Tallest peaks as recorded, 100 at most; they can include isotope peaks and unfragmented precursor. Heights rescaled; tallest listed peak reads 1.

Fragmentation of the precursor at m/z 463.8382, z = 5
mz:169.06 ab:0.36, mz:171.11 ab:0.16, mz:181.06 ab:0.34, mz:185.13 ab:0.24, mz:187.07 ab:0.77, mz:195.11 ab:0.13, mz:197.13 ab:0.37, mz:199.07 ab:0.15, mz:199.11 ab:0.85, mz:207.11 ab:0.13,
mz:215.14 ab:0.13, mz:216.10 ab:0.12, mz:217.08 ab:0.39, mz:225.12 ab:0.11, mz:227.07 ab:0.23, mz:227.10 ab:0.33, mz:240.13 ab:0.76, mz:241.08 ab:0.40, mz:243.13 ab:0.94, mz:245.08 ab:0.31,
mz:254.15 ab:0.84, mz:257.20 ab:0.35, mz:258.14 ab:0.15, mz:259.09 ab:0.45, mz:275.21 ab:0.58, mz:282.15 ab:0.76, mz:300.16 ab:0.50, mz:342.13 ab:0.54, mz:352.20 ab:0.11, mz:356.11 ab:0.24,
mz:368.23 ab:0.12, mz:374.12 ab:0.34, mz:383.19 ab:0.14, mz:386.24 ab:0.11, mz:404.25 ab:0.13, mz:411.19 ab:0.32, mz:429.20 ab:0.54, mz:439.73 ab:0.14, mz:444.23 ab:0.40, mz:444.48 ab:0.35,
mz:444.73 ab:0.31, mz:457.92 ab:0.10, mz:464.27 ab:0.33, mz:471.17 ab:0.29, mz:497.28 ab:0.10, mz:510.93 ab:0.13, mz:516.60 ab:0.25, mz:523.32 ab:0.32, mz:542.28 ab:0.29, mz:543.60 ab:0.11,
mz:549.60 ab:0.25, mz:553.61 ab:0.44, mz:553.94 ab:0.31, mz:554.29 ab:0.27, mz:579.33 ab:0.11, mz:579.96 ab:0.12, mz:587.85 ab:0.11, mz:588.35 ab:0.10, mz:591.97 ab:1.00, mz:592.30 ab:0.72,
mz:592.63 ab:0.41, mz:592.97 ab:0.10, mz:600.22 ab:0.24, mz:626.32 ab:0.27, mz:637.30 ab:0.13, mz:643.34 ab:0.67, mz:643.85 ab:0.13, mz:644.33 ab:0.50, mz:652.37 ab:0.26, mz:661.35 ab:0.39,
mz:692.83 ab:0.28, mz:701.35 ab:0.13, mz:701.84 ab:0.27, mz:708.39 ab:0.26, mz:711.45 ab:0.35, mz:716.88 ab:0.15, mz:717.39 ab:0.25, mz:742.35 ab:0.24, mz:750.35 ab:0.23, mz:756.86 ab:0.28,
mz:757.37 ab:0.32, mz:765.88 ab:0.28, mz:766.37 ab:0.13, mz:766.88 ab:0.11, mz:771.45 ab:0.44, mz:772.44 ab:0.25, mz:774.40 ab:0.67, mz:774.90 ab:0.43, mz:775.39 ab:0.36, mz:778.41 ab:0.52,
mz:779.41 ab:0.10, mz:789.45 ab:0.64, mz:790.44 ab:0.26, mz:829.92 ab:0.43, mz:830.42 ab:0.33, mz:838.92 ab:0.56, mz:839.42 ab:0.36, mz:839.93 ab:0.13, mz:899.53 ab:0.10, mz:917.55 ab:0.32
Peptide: EGLELPEDEEEKKKQEEKK
Confidence: 0.99
Mods: none
Formula: C98H163N25O39
Precursor mass error: +0.3 ppm
Matched intensity: 65%
Bonds covered: 15 of 18
Observed mass: 2314.155 Da
Peaks accounted for: 169.06 = b2-18; 171.11 = int(GL); 187.07 = b2; 199.11 = int(PE-28); 215.14 = int(LE-28); 217.08 = int(ED-28); 225.12 = int(LE-18); 227.07 = int(ED-18); 227.10 = int(PE); 241.08 = int(EE-18); 243.13 = int(LE); 245.08 = int(ED); 257.20 = y2-18; 258.14 = y4-18^2; 259.09 = int(EE); 275.21 = y2; 282.15 = b3-18; 300.16 = b3; 342.13 = int(PED); 356.11 = int(EDE-18); 374.12 = int(EDE); 386.24 = y3-18; 404.25 = y3; 411.19 = b4-18; 429.20 = b4; 471.17 = int(PEDE); 516.60 = y12^3; 523.32 = y8^2; 542.28 = b5; 579.33 = y9-17^2; 587.85 = y9^2; 588.35 = y9^2 13C; 591.97 = y14^3; 592.30 = y14^3 13C; 592.63 = y14^3 13C2; 592.97 = y14^3 13C3; 600.22 = int(PEDEE); 643.34 = y5-18; 643.85 = y10-17^2; 644.33 = y5-17; 652.37 = y10^2; 661.35 = y5; 716.88 = y11^2; 717.39 = y11^2 13C; 765.88 = y12-17^2; 771.45 = y6-18; 774.40 = y12^2; 774.90 = y12^2 13C; 789.45 = y6; 790.44 = y6 13C; 829.92 = y13-18^2; 830.42 = y13-18^2 13C; 838.92 = y13^2; 839.42 = y13^2 13C; 899.53 = y7-18; 917.55 = y7

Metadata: Sample origin: Homo sapiens. The sample: material: cultured colon cancer cells; method: Q Exactive LC-MS/MS; extract: non-enriched peptides. The protease used was trypsin. Note that fragmentation was by HCD.